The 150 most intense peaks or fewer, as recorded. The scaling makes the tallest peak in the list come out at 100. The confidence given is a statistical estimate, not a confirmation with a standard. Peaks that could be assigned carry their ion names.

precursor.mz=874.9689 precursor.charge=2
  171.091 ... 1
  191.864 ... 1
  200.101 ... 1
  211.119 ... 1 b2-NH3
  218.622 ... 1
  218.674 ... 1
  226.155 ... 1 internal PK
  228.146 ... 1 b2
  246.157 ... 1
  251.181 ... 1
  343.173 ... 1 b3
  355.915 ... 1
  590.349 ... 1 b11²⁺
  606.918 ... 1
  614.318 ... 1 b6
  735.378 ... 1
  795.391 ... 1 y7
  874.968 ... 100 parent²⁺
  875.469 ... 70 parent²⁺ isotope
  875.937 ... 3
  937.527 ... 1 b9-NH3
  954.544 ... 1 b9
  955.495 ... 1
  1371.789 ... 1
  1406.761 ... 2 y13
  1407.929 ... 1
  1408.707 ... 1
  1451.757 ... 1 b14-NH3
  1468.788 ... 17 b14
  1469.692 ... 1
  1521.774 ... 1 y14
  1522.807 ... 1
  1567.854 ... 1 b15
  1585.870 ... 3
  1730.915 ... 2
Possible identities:
1. ARDSLALARPKSSDVY (prob. 90%)
PTMs: none; Chemical formula: C75H125N23O25; Calculated mass: 1747.9217 Da; Backbone bonds with an ion: 7 of 15; Protein match: Sortilin-related receptor (SORL1, Q92673); Position in protein: 121-136; Species: Homo sapiens; Neutral mass: 1747.923 Da; Residues whose order the peaks leave open: A1-R2, S4-A6, L7-R9, P10-K11, S12-D14

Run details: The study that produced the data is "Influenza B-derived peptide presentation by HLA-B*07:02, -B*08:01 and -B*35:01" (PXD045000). The biological material was derived from Homo sapiens. Experimental condition: strain: C1R.B*07:02; material: B-lymphoblastoid cells; genotype: transfected with HLA-B*07:02; treatment: uninfected; extract: HLA class I peptides immunopurified with W6/32 antibody; fraction: pool 4. Which protease was used? None; the peptides were measured undigested. The data come from Q Exactive.